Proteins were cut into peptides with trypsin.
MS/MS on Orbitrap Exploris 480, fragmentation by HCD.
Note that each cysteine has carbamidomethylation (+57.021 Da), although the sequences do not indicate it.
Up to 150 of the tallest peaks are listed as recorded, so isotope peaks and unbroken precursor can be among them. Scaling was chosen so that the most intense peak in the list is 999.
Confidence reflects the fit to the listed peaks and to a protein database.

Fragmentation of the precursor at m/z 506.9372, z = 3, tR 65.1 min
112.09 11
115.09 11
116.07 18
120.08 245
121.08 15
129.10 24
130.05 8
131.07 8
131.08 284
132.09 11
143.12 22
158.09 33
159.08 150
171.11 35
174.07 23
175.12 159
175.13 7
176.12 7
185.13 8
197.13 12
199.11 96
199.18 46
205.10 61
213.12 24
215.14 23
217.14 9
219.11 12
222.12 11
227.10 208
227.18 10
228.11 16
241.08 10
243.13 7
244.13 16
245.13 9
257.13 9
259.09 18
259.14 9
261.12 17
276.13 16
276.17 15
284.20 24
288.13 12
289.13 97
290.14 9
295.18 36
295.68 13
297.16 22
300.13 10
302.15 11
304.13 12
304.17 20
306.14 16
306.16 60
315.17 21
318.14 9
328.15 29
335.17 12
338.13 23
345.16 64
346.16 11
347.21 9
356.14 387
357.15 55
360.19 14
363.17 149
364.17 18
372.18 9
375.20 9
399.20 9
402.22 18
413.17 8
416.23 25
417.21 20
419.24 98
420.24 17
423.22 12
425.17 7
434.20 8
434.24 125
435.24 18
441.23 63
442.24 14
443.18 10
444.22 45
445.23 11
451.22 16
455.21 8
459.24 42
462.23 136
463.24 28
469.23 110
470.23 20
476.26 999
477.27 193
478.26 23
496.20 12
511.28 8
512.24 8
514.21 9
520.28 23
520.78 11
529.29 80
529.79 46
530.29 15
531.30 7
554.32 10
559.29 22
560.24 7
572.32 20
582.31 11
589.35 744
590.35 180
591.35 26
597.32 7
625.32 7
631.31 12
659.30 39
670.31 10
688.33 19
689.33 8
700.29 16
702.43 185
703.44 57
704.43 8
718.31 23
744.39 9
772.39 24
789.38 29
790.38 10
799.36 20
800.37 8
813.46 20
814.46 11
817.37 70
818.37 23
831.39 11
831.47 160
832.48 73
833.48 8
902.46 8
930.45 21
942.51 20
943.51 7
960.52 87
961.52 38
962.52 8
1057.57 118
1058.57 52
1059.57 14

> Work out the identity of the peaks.
476.26 is y(4), 589.35 is y(5), 356.14 is internal PEE, 131.08 is a(2), 120.08 is F immonium, 227.10 is internal PE, 477.27 is y(4) isotope, 702.43 is y(6), 590.35 is y(5) isotope, 831.47 is y(7), 175.12 is y(1), 159.08 is b(2), 363.17 is b(4), 462.23 is b(5), 434.24 is a(5), 1057.57 is y(9), 469.23 is internal PEEI, 419.24 is y(3), 289.13 is y(2)-NH3, 199.11 is internal PE-CO, 960.52 is y(8), 529.29 is y(9)^2, 832.48 is y(7) isotope, 817.37 is b(8), 345.16 is b(4)-H2O, 205.10 is internal FG, 306.16 is y(2), 703.44 is y(6) isotope, 357.15 is internal PEE isotope, 1058.57 is y(9) isotope, 529.79 is y(9)^2 isotope, 199.18 is internal II-CO, 444.22 is b(5)-H2O, 459.24 is y(4)-NH3, 961.52 is y(8) isotope, 295.18 is y(5)^2, 171.11 is internal IG, 158.09 is y(1)-NH3, 789.38 is a(8), 463.24 is b(5) isotope, 591.35 is y(5) 2nd isotope, 284.20 is internal IIG, 215.14 is internal EI-CO, 520.28 is y(9)-H2O^2, 338.13 is internal PEE-H2O, 818.37 is b(8) isotope, 559.29 is b(6), 143.12 is internal IG-CO, 930.45 is b(9), 942.51 is y(8)-H2O, 799.36 is b(8)-H2O, 470.23 is internal PEEI isotope, 572.32 is y(5)-NH3, 304.17 is internal FGV, 813.46 is y(7)-H2O, 688.33 is b(7), 259.09 is internal EE, 435.24 is a(5) isotope, 364.17 is b(4) isotope, 402.22 is y(3)-NH3, 420.24 is y(3) isotope, 228.11 is internal PE isotope, 306.14 is b(3), 276.13 is internal AFG, 121.08 is F immonium isotope, 530.29 is y(9)^2 2nd isotope, 1059.57 is y(9) 2nd isotope, 295.68 is y(5)^2 isotope, 219.11 is internal AF, 197.13 is internal VP, 335.17 is a(4), 288.13 is b(3)-H2O, 302.15 is internal GLM, 445.23 is b(5)-H2O isotope, 814.46 is y(7)-H2O isotope, 582.31 is internal PEEII, 132.09 is a(2) isotope, 346.16 is b(4)-H2O isotope, 520.78 is y(9)-H2O^2 isotope, 112.09 is R-NH3 immonium, 241.08 is internal EE-H2O, 227.18 is internal II, 790.38 is a(8) isotope, 670.31 is b(7)-H2O, 245.13 is internal LM, 375.20 is internal AFGV, 372.18 is internal EEI, 217.14 is internal LM-CO, 290.14 is y(2)-NH3 isotope, 689.33 is b(7) isotope, 455.21 is internal VPEE, 962.52 is y(8) 2nd isotope, 902.46 is a(9), 800.37 is b(8)-H2O isotope, 833.48 is y(7) 2nd isotope, 243.13 is internal EI, 943.51 is y(8)-H2O isotope, 176.12 is y(1) isotope

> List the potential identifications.
SAFGVPEEIIGLMR 99%

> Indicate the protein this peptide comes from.
Cupin type-1 domain-containing protein (HID58_056480, A0ABQ8APP6, Brassica napus), residues 202 to 215; number of other genes with the same peptide: 5.

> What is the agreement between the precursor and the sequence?
From the calculated m/z, 506.9377, an error of -0.9 ppm follows.